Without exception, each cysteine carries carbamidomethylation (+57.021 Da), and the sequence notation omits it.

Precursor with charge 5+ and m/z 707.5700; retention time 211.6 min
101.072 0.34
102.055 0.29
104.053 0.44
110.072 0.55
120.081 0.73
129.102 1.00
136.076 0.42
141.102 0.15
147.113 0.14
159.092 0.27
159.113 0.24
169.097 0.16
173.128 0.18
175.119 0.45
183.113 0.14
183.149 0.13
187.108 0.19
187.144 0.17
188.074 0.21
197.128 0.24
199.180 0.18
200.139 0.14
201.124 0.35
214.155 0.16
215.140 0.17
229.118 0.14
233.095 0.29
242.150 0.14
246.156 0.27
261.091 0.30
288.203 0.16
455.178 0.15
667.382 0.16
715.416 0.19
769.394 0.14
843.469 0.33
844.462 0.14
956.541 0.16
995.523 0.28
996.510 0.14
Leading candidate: MEAQGERELLQAAKENLTAQVEHLQAAVVEAR picked at isotope +1, probability 0.60
Precursor neutral mass: 3532.814 Da (M+1 peak)
Fragment matches:
ion	m/z
Q immonium	101.072
E immonium	102.055
M immonium	104.053
H immonium	110.072
y1	175.119
a2	233.095
int(AAV)	242.150
y2	246.156
b2	261.091
y7	715.416
b14-H2O²⁺	769.394
y8	843.469

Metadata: The biological source of the sample is Homo sapiens. Conditions of this sample: material: peripheral blood mononuclear cells; treatment: inflammatory stimulation; extract: nuclear proteins; method: Q Exactive LC-MS/MS. Protease used: trypsin. Precursors were fragmented using HCD.